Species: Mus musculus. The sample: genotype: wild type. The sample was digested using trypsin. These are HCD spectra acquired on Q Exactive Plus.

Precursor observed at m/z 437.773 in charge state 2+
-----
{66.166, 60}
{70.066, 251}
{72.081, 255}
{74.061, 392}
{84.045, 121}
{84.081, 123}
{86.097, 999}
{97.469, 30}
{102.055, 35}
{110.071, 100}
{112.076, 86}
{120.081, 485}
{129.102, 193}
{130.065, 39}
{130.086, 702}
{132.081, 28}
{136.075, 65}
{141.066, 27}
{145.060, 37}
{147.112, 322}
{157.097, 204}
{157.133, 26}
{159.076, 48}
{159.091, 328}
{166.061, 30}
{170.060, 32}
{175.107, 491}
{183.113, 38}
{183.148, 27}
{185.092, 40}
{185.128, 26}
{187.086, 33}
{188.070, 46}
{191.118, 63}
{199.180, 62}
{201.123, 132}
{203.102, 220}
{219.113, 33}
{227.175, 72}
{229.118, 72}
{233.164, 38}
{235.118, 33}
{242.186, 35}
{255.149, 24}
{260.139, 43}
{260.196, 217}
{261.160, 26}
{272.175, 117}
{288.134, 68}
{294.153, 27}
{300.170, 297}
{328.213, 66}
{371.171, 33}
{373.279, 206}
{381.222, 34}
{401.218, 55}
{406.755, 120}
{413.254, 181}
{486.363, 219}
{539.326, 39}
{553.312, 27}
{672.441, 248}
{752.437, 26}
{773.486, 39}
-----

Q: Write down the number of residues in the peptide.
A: The peptide has 7 residues.

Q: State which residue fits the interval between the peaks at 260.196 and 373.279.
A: That is a gap of 113.083, so it matches leucine or isoleucine (L/I) (residue mass 113.084).

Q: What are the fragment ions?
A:
mz,ion
147.112,y(1)+
260.196,y(2)+
373.279,y(3)+
486.363,y(4)+
672.441,y(5)+
773.486,y(6)+
203.102,b(2)+
129.102,y(1)-H2O+
130.086,y(1)-NH3+
242.186,y(2)-H2O+
328.213,y(5)-NH3++
185.092,b(2)-H2O+
371.171,b(3)-H2O+
74.061,a(1)+
175.107,a(2)+
199.180,int. LL-CO
227.175,int. LL
260.139,int. TW-CO
272.175,int. WL-CO
288.134,int. TW
300.170,int. WL
401.218,int. TWL
413.254,int. WLL
84.081,imm. K-NH3
86.097,imm. L/I
159.091,imm. W

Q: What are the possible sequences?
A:
#1 TTWLLLK [99%]

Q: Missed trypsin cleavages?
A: None present.